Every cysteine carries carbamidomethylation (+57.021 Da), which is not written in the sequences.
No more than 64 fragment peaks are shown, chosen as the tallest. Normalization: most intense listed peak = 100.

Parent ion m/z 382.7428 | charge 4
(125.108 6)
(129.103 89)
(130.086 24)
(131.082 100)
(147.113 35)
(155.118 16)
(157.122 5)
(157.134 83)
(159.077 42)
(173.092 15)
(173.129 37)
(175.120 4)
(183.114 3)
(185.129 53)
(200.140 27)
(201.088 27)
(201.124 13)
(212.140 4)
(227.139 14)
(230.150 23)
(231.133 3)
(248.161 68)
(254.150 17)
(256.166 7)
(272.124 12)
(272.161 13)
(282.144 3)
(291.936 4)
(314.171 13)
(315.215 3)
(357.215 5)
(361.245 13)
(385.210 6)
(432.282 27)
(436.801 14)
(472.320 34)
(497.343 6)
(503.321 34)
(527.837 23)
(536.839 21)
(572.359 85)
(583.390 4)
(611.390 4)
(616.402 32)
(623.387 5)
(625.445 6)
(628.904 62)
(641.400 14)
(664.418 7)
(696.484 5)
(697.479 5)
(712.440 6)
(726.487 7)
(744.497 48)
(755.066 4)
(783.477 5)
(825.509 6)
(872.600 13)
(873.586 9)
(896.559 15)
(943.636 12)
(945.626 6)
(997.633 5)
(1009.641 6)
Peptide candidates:
1. LSALAEAKKLAAITK, confident
Chemical formula: C69H126N18O20; Monoisotopic mass: 1526.9396 Da; Explained intensity: 87%; Source protein: Protein MCM10 homolog (MCM10, Q7L590); Neutral mass: 1526.942 Da
Peak labels: 129.103 is y1-H2O; 130.086 is y1-NH3; 131.082 is internal-SA-CO; 147.113 is y1; 157.134 is internal-AL-CO; 159.077 is internal-SA; 173.092 is internal-AE-CO; 173.129 is a2; 183.114 is b2-H2O; 185.129 is internal-AL; 200.140 is internal-AK; 201.088 is internal-AE; 201.124 is b2; 230.150 is y2-H2O; 231.133 is y2-NH3; 248.161 is y2; 254.150 is b3-H2O; 256.166 is internal-ALA; 272.124 is internal-AEA; 272.161 is b3; 314.171 is internal-LAE; 315.215 is y9+++; 357.215 is internal-AAIT; 361.245 is y3; 385.210 is internal-ALAE; 432.282 is y4; 436.801 is y8++; 472.320 is y9++; 503.321 is y5; 527.837 is y10-H2O++; 536.839 is y10++; 572.359 is y11++; 616.402 is y6; 628.904 is y12++; 664.418 is y13++; 726.487 is y7-H2O; 744.497 is y7; 872.600 is y8; 943.636 is y9

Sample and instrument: Organism: Homo sapiens. The protease here was trypsin. Fragmentation | HCD.